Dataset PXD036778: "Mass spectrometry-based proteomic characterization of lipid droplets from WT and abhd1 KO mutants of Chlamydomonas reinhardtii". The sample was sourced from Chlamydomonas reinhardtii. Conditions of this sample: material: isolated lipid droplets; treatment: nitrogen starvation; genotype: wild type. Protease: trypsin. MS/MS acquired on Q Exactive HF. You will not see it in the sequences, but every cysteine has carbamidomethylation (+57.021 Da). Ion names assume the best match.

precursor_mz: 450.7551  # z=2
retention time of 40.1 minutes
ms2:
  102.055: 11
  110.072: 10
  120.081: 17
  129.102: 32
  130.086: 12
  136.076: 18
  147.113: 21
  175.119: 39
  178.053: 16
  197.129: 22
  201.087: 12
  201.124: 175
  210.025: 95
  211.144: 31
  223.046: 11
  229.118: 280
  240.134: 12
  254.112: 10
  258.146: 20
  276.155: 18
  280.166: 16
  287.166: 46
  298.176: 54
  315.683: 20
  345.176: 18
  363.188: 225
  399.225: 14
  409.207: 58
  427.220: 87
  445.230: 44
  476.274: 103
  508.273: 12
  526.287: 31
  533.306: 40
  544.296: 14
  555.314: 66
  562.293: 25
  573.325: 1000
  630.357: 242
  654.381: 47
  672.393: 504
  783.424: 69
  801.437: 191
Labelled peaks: y1 +K at 147.113; y2 +E at 276.155; y3 +S at 363.188; y4 +L at 476.274; y5 +P at 573.325; y5^2+ at 287.166; y6 +V at 672.393; y7 +E at 801.437; b2 +VE at 229.118; y1-H2O at 129.102; y1-NH3 at 130.086; y2-H2O at 258.146; y3-H2O at 345.176; y5-H2O at 555.314; y6-H2O at 654.381; y7-H2O at 783.424; a2 at 201.124; int VP at 197.129; int PL at 211.144; int PLS-H2O at 280.166; int PLS at 298.176; int PLSE at 427.220; immonium E at 102.055
Match: VEVPLSEK (confident, 99%)
Molecular formula: C40H69N9O14; Calculated monoisotopic mass: 899.4964 Da; Intensity explained: 80%; Protein: Uncharacterized protein (CHLRE_12g509750v5, A8IKI9); Species: Chlamydomonas reinhardtii; Observed mass: 899.496 Da